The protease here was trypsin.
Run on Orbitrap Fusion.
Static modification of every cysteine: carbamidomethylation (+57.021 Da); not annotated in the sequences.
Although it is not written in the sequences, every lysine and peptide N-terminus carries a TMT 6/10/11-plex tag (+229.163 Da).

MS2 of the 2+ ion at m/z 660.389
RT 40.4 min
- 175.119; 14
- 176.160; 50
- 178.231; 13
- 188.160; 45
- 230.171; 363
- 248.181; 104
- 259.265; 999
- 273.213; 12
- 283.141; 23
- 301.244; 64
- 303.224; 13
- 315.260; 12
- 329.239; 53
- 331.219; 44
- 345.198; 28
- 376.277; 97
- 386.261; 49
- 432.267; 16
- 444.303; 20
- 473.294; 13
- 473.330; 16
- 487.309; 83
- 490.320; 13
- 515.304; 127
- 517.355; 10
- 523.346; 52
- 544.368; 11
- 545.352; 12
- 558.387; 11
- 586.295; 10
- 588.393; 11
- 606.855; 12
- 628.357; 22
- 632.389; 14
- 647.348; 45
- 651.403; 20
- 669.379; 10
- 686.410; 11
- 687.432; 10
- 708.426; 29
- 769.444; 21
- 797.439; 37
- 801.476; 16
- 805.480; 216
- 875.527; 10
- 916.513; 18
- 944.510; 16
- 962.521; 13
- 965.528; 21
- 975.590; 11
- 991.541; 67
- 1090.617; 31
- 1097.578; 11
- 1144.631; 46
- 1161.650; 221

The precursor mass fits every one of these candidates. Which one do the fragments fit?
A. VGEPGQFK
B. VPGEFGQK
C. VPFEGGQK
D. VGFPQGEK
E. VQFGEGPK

A, VGEPGQFK. The counts of b and y ions that match are 12 for A, 5 for B, 4 for C, 5 for D and 5 for E.

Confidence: 99%
Matched peaks: whole tag at 230.171; internal PGQ at 283.141; a1+ at 301.244; b1+ at 329.239; y1+ at 376.277; b2+ at 386.261; a3+ at 487.309; b3+ at 515.304; y2+ at 523.346; y3+ at 651.403; b5+ at 669.379; y4+ at 708.426; a6+ at 769.444; b6+ at 797.439; y5+ at 805.480; y6-H2O+ at 916.513; b7+ at 944.510; y7+ at 991.541